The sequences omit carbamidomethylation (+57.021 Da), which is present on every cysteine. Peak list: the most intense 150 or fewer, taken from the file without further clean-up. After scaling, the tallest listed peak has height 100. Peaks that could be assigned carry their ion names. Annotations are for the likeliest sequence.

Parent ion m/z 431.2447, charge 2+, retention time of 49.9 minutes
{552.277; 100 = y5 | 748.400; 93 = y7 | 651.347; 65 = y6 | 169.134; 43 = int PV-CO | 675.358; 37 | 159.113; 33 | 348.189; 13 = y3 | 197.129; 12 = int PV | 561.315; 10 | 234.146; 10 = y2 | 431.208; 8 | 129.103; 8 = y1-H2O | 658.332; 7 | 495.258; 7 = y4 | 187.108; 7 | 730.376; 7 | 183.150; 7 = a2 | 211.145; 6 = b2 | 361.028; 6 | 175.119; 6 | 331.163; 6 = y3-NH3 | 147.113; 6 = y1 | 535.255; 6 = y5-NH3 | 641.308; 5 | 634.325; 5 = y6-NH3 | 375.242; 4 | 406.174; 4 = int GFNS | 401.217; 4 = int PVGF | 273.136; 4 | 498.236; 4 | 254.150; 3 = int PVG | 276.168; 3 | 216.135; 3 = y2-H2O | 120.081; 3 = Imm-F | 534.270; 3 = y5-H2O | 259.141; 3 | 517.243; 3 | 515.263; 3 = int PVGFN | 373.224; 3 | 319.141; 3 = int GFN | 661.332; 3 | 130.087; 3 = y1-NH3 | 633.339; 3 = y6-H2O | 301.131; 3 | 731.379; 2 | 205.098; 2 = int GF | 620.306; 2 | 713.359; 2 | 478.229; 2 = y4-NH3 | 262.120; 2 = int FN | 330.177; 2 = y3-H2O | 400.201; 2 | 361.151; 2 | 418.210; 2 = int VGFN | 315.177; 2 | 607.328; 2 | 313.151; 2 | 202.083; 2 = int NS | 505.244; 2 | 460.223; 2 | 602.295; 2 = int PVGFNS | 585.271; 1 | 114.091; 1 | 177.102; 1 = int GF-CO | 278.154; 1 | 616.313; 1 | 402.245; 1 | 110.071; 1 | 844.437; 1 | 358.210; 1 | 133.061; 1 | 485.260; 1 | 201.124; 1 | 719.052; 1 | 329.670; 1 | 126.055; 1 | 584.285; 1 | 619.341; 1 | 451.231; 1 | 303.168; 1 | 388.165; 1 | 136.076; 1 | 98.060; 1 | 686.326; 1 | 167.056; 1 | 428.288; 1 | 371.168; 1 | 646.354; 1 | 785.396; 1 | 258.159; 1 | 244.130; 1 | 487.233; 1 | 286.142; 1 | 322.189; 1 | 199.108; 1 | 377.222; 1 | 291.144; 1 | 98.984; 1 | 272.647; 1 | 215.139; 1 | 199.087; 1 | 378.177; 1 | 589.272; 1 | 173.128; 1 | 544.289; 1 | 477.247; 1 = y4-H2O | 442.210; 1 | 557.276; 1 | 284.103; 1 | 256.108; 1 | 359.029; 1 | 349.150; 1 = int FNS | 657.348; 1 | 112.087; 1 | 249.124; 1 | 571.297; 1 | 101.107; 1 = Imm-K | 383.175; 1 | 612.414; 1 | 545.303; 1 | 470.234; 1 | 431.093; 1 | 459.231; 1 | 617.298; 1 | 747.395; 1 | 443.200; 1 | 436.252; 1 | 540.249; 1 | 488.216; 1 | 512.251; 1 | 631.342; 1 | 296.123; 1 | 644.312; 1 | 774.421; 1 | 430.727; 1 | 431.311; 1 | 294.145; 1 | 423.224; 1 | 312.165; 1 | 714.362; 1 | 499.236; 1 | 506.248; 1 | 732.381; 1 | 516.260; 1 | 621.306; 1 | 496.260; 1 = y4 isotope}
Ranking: {"IPVGFNSK": "99%"}
Mods: none; Bonds covered: 7 of 7; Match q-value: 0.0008; Source protein: Amine oxidase domain-containing protein (g.27989, A0A1B6H337); Residues: 367-374; Measured neutral mass: 860.475 Da

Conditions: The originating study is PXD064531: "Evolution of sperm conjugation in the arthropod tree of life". The sample: organism: Cuerna striata; material: spermatostyles (pooled from several males); extract: SDS-PAGE gel slice, in-gel tryptic digest; fraction: gel slice 2. The sample was digested using trypsin. The mass spectrometer was Orbitrap Fusion Lumos.